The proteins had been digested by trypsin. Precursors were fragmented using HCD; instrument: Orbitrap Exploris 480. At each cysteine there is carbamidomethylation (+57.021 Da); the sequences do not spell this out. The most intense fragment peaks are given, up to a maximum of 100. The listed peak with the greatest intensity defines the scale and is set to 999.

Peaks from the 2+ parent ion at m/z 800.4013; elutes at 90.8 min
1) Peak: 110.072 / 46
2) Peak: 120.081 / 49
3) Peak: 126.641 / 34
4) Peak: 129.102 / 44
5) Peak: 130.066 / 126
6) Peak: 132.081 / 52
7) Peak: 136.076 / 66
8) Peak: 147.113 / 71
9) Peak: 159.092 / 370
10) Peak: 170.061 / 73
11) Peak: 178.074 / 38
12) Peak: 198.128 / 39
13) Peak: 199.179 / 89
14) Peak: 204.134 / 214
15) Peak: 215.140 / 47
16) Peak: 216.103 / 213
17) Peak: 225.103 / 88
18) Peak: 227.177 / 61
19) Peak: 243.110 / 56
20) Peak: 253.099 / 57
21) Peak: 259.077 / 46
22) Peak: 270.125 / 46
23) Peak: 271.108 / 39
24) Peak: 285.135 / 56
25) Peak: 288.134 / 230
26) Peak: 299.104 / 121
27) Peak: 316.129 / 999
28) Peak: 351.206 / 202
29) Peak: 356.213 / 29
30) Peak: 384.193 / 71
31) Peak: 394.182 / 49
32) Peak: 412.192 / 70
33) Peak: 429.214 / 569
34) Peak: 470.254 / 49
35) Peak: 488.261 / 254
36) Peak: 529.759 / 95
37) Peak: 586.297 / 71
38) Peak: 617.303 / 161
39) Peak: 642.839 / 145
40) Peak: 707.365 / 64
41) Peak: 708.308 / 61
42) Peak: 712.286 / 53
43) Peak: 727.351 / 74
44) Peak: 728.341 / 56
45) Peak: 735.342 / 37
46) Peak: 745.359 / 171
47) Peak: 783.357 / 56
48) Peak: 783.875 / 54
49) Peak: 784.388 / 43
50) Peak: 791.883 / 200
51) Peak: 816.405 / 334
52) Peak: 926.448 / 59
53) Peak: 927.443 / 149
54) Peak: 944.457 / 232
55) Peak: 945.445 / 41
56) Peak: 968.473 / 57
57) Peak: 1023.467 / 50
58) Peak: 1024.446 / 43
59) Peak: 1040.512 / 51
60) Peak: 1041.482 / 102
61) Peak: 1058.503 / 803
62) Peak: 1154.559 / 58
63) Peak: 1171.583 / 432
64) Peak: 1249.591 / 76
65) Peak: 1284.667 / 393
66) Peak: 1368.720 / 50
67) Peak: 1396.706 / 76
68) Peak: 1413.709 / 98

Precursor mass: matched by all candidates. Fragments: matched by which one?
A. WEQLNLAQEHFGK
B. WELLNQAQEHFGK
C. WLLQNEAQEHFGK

B fits best.

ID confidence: 99%
Peaks accounted for:
  110.072 imm(H)
  120.081 imm(F)
  129.102 y1-H2O
  147.113 y1
  159.092 imm(W)
  199.179 LL-CO internal
  204.134 y2
  227.177 LL internal
  243.110 NQ internal
  285.135 HF internal
  288.134 a2
  316.129 b2
  351.206 y3
  429.214 b3
  470.254 y4-H2O
  488.261 y4
  529.759 y9(2+)
  586.297 y10(2+)
  617.303 y5
  642.839 y11(2+)
  707.365 y12(2+)
  727.351 b12(2+)
  728.341 y6-NH3
  745.359 y6
  784.388 b6
  791.883 prec-NH3(2+)
  816.405 y7
  926.448 y8-H2O
  927.443 y8-NH3
  944.457 y8
  1041.482 y9-NH3
  1058.503 y9
  1154.559 y10-NH3
  1171.583 y10
  1249.591 b10
  1284.667 y11
  1396.706 y12-NH3
  1413.709 y12